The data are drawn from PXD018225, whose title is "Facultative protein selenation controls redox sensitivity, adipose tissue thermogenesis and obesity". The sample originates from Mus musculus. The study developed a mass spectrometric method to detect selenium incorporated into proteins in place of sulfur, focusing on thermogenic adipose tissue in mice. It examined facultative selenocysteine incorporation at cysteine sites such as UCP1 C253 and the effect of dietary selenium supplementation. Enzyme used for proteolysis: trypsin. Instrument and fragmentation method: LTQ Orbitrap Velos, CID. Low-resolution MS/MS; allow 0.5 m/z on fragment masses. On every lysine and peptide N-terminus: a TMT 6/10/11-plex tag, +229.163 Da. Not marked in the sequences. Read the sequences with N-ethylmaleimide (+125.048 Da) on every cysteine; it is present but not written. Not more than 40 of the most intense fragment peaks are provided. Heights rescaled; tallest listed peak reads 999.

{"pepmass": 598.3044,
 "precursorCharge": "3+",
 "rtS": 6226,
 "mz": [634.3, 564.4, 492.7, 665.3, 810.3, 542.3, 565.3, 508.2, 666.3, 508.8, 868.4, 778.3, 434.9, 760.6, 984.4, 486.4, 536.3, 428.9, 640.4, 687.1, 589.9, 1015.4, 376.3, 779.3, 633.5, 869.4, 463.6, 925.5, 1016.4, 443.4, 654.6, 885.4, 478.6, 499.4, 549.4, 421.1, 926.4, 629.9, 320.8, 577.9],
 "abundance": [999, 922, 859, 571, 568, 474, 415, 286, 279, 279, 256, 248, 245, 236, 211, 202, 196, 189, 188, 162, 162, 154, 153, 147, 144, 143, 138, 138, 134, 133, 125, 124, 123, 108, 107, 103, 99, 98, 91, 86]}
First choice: AANPGCFLEDFVR (99%)
Modifications: only the fixed ones
Calculated mass: 1791.8817 Da
Marked peaks:
* 421.1 = y3+
* 434.9 = b6++
* 486.4 = b3+
* 499.4 = b7-H2O++
* 508.2 = b7++
* 536.3 = y4+
* 640.4 = b5+
* 665.3 = y5+
* 666.3 = y5+ M+1
* 760.6 = b11++
* 778.3 = y6+
* 779.3 = y6+ M+1
* 810.3 = b12++
* 868.4 = b6+
* 869.4 = b6+ M+1
* 925.5 = y7+
* 926.4 = y7+ M+1
* 1015.4 = b7+